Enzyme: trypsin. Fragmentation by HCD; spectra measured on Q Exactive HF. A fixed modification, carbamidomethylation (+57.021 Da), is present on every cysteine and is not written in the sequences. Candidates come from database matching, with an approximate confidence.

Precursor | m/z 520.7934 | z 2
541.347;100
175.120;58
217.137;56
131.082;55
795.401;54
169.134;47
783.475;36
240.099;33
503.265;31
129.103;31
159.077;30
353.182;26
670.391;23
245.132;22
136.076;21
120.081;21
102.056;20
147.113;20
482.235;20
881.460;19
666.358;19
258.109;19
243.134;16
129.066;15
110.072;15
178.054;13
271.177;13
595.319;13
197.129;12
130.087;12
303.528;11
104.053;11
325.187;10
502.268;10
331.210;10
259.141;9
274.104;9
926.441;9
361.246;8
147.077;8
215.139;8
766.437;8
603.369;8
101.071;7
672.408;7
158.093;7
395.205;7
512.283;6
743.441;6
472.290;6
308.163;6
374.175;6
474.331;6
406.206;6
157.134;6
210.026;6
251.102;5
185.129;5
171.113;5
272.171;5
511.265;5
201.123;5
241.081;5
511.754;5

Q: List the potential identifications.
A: EQLEPLGVR - very high

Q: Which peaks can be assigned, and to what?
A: 541.347 (y5+); 175.120 (y1+); 783.475 (y7+); 240.099 (b2-H2O+); 353.182 (b3-H2O+); 670.391 (y6+); 102.056 (a1+); 258.109 (b2+); 271.177 (y5++); 331.210 (y3+); 101.071 (immonium Q); 158.093 (y1-NH3+); 512.283 (prec-NH3++); 241.081 (b2-NH3+)

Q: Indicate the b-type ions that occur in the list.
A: b2.

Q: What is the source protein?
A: Glycoside hydrolase (KB449_08095, A0ABT6TG67, Cohnella hashimotonis), residues 261 to 269.

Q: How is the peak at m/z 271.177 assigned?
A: The ion at m/z 271.177 is y5++, corresponding to the last 5 residues (PLGVR), charge 2+.

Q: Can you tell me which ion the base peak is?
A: The identity of the m/z 541.347 peak is y5+: the last 5 residues (PLGVR), charge 1+.